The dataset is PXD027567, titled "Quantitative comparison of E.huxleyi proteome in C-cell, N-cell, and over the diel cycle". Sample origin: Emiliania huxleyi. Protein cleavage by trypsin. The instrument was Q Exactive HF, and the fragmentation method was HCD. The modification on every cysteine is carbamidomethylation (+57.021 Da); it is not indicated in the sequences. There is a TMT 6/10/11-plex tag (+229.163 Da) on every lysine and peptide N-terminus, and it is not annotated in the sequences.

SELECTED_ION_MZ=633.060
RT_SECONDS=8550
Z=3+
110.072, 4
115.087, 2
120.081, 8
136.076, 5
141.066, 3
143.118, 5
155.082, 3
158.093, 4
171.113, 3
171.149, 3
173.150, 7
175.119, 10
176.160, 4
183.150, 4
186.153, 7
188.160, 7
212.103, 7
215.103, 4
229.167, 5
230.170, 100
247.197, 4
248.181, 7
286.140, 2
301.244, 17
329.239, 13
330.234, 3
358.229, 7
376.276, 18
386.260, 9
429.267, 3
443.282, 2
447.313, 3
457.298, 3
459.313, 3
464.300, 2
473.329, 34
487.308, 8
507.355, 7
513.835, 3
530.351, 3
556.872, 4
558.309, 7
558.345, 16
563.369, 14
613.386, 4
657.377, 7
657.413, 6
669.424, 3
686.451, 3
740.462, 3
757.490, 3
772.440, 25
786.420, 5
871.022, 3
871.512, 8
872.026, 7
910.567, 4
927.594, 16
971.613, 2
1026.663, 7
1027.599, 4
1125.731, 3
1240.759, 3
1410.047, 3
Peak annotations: 376.276 [y(1) +K], 473.329 [y(2) +P], 686.451 [y(4) +GR], 757.490 [y(5) +A], 927.594 [y(7) +GL], 464.300 [y(7)^2+], 1026.663 [y(8) +V], 513.835 [y(8)^2+], 1125.731 [y(9) +V], 563.369 [y(9)^2+], 1240.759 [y(10) +D], 329.239 [b(1) +V], 386.260 [b(2) +G], 487.308 [b(3) +T], 558.345 [b(4) +A], 657.413 [b(5) +V], 772.440 [b(6) +D], 871.512 [b(7) +V], 1027.599 [b(9) +VG], 669.424 [y(4)-NH3], 740.462 [y(5)-NH3], 910.567 [y(7)-NH3], 301.244 [a(1)], 459.313 [a(3)], 530.351 [a(4)], 143.118 [internal AV-CO], 171.113 [internal AV], 215.103 [internal VD], 286.140 [internal AVD], 230.170 [intact tag]
Top hit: VGTAVDVVGLAGRPK
Probability: 0.98
Elemental formula: C79[13C]8H151N21[15N]2O23 | Calculated mass: 1896.1562 Da | Intensity explained: 68% | Bond coverage: 13 of 14 | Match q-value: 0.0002 | Neutral mass: 1896.158 Da | Order not shown by the fragments: G12-R13